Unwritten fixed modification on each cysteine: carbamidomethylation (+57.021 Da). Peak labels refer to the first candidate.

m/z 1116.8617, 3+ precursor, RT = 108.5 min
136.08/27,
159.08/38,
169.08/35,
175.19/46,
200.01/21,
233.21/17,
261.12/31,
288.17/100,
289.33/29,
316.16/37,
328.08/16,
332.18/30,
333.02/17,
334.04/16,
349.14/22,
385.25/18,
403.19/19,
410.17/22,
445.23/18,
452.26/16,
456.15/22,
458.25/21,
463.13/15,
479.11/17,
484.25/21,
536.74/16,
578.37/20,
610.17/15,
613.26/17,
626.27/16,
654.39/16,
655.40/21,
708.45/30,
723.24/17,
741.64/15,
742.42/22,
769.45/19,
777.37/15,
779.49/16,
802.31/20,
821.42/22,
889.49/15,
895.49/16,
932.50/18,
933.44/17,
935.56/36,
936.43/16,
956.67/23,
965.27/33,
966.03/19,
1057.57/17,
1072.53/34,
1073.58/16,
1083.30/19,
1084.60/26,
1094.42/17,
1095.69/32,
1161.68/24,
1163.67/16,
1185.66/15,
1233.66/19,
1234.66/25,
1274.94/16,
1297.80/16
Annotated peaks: y1 +R at 175.19; y2 +L at 288.17; y3 +D at 403.19; y6 +TGF at 708.45; y7 +I at 821.42; y8 +N at 935.56; y9 +H at 1072.53; y9++ at 536.74; y10 +L at 1185.66; y17++ at 965.27; b2 +YP at 261.12; b3 +A at 332.18; b4 +F at 479.11; b5 +F at 626.27; y3-H2O at 385.25; a2 at 233.21; b6-H2O or y12++ at 723.24; Imm-Y at 136.08; y8 iso1 at 936.43; y9 iso1 at 1073.58
Assignment: YPAFFDM[Oxidation]AYNALPDDGVM[Oxidation]LLHNITGFDLR (confidence 99%)
Error: +0.0 ppm; Intensity explained: 38%; Bonds covered: 13 of 28; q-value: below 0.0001; Taxon: Mycolicibacterium smegmatis; Precursor neutral mass: 3347.563 Da; Residues whose order the peaks leave open: Y1-P2, D6-L12, P13-L19, T24-F26

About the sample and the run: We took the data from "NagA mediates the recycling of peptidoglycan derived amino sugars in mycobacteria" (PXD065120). Species sampled: Mycolicibacterium smegmatis. The sample: material: whole cells; medium: Middlebrook 7H9; time: mid-exponential phase (OD600 0.8); genotype: nagA deletion mutant. Digestion: trypsin. Which instrument? Orbitrap Fusion. Fragment m/z values are accurate only to about 0.5.